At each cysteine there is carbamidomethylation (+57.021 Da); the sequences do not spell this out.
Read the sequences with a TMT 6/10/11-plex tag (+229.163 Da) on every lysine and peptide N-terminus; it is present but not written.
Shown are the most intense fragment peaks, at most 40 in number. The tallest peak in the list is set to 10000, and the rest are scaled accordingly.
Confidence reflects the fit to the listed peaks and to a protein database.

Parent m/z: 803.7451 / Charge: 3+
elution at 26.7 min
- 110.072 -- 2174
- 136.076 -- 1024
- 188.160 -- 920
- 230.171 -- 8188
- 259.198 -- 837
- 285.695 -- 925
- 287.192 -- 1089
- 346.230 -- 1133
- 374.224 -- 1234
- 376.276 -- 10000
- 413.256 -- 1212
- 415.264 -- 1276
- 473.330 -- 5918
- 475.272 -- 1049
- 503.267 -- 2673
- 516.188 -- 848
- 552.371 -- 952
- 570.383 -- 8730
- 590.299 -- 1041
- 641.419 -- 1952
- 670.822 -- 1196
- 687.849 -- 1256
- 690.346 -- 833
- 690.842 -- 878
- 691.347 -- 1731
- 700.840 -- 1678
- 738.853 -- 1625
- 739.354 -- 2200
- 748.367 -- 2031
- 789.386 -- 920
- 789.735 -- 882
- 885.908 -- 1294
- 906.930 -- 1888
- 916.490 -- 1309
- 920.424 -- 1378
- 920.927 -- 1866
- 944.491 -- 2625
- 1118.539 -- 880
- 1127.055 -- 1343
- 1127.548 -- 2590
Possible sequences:
1. GSESTGPVTCRDEYAPPK (near certain)
Elemental formula: C97[13C]8H167N25[15N]2O35S
Theoretical neutral mass: 2408.2048 Da
Precursor error: +3.6 ppm
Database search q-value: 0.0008
Protein: Titin (Ttn, A2ASS6)
Residues: 30817-30834
Precursor neutral mass: 2408.213 Da
Peak annotations:
mz,ion
376.276,y1
570.383,y3
230.171,tag ion
473.330,y2
503.267,b3
944.491,b8
739.354,b12++ isotope
748.367,b6
641.419,y4
920.927,b15++ isotope
691.347,b5
738.853,b12++
920.424,b15++
916.490,a8
374.224,b2
346.230,a2
287.192,b1
475.272,a3
590.299,b4
136.076,immonium Y
552.371,y3-H2O
285.695,y3++
259.198,a1

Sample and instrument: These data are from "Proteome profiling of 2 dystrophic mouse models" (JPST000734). Species of origin: Mus musculus. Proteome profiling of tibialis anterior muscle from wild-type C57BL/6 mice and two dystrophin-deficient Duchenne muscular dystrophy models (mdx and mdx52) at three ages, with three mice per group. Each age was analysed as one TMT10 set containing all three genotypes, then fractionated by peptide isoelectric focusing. Conditions of this sample: strain: C57BL/6 background; material: tibialis anterior muscle; health: mixed: healthy and Duchenne muscular dystrophy models; time: 80 weeks of age; multiplexed genotypes: wild type, mdx, mdx52 (3 mice each); fraction: IEF fraction 61. The protein sample was treated with trypsin for digestion. Which instrument and fragmentation? Q Exactive and HCD.